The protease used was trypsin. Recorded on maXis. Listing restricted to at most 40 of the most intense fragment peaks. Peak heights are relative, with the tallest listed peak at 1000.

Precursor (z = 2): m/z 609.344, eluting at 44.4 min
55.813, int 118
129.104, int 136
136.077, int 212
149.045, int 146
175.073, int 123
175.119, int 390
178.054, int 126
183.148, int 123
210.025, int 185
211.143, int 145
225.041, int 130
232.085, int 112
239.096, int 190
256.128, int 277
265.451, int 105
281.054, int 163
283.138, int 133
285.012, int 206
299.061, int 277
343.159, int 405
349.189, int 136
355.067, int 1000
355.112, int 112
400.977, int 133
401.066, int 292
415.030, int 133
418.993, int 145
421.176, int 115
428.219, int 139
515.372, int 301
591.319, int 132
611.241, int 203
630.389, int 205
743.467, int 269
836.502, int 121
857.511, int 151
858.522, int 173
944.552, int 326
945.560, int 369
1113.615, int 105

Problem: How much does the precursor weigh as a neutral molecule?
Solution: That works out to 1216.673 Da: (m/z − 1.00728) × 2.

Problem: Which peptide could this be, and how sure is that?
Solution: SSVSNIDVLKR, 99%

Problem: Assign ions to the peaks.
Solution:
b4-H2O 343.159
y1 175.119
y8 isotope 945.560
y8 944.552
y4 515.372
b3-H2O 256.128
y6 743.467
y5 630.389
y7 857.511
b2 175.073
y10-NH3 1113.615

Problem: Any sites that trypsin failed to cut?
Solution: Cleavage was missed after K10, for a total of 1.